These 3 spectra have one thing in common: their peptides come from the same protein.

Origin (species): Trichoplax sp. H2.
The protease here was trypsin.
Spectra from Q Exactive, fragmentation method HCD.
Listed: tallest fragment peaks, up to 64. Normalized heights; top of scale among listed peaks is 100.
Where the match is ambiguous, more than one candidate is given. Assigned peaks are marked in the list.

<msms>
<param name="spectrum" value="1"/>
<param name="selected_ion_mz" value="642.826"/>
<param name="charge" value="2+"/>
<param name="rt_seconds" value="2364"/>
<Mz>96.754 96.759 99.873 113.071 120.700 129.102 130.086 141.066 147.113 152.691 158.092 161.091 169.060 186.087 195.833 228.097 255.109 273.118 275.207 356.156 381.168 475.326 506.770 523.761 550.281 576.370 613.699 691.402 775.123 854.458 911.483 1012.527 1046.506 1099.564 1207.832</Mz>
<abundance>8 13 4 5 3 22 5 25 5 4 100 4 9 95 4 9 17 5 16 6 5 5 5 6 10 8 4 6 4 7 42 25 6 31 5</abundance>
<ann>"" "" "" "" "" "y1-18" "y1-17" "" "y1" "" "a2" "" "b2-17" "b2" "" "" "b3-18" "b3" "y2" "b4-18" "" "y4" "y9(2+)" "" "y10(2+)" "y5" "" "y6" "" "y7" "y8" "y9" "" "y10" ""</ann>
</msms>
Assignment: NASTGYDTTVKK [0.99]

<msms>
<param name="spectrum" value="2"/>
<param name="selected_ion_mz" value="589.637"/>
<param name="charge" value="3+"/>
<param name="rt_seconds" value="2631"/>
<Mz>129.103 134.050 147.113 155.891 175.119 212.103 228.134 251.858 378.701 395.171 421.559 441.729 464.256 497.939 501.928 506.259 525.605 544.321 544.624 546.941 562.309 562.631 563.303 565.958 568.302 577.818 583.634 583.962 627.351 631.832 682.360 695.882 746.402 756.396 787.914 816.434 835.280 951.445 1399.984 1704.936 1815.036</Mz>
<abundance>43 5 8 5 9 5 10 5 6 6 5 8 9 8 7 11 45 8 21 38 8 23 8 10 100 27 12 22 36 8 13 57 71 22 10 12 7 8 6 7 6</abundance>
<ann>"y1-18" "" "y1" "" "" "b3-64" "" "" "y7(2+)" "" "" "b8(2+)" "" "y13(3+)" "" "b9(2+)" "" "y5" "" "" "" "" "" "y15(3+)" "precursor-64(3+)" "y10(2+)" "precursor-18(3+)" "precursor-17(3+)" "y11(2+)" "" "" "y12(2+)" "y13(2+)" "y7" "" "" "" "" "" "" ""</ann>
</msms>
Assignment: AGM(+15.99)THVLREPDRPGSK [0.99]

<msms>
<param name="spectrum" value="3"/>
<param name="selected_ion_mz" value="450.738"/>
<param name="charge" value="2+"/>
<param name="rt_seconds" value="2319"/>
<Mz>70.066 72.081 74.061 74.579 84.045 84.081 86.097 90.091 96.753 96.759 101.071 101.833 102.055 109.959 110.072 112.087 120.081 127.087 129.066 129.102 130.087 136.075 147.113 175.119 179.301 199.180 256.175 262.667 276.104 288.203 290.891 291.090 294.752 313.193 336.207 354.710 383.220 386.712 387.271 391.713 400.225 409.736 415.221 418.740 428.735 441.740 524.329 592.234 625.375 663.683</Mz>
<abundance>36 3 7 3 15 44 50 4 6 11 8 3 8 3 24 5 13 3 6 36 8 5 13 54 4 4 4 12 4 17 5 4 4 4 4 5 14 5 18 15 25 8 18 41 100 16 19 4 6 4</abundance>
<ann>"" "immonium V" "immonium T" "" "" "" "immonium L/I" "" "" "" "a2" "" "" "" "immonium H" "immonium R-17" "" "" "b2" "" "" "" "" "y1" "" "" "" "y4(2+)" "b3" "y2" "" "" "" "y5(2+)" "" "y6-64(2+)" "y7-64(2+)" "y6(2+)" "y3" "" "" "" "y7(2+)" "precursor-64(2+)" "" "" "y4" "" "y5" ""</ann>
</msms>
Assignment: AGM(+15.99)THVLR [0.99]

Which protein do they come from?
60S ribosomal protein L3 (TRIADDRAFT_63703, B3RMI6, Trichoplax adhaerens).

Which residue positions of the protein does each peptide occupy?
AGMTHVLR (57-64), AGMTHVLREPDRPGSK (57-72), NASTGYDTTVKK (301-312).

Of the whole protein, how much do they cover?
covered=28; length=399 residues; coverage=7%